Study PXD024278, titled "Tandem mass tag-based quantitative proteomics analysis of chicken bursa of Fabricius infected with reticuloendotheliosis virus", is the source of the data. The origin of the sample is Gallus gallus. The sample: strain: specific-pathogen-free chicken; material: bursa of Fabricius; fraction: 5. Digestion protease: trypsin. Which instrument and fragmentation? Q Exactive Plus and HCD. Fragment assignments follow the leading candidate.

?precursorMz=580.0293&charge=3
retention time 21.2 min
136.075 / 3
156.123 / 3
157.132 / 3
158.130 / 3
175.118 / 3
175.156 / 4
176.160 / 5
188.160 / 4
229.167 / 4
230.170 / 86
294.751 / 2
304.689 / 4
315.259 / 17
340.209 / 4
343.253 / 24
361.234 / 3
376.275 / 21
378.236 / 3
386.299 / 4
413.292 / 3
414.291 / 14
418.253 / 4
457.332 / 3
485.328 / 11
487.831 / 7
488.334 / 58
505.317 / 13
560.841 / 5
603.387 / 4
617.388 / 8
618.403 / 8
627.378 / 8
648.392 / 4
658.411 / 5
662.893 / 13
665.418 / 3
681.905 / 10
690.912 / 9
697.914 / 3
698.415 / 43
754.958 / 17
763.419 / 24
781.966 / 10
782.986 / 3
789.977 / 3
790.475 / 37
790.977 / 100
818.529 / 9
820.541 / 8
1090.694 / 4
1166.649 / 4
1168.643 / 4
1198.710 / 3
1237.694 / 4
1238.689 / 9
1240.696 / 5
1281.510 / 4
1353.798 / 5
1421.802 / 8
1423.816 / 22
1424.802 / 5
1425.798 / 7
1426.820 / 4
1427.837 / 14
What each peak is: y1 +K[+229.1629] (376.275), y2 +E (505.317), y3 +L (618.403), y4^2 +K[+229.1629] (488.334), y5 +D (1090.694), y6^2 +Y (627.378), y7^2 +A (662.893), y8^2 +A (698.415), b1 +[+229.1629]-I (343.253), b2 +A (414.291), b3 +A (485.328), b4 +Y (648.392), b5 +D (763.419), b6^2 +K[+229.1629] (560.841), b7^2 +L (617.388), b8^2 +E (681.905), a1 (315.259), a2 (386.299), a3 (457.332), Y immonium (136.075), whole tag (230.170)
Suggested sequence: [+229.1629]-IAAYDK[+229.1629]LEK[+229.1629] (firm)
Modifications: a TMT 6/10/11-plex tag on the N-terminus, a TMT 6/10/11-plex tag on K6 and a TMT 6/10/11-plex tag on K9 | Molecular formula: C72[13C]12H139N14[15N]3O21 | Precursor error: +0.9 ppm | Intensity explained: 51% | Bond coverage: 8 of 8 | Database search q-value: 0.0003 | From protein: Myosin-9 (MYH9, P14105) | Observed mass: 1737.066 Da | Stretches of unproven order: none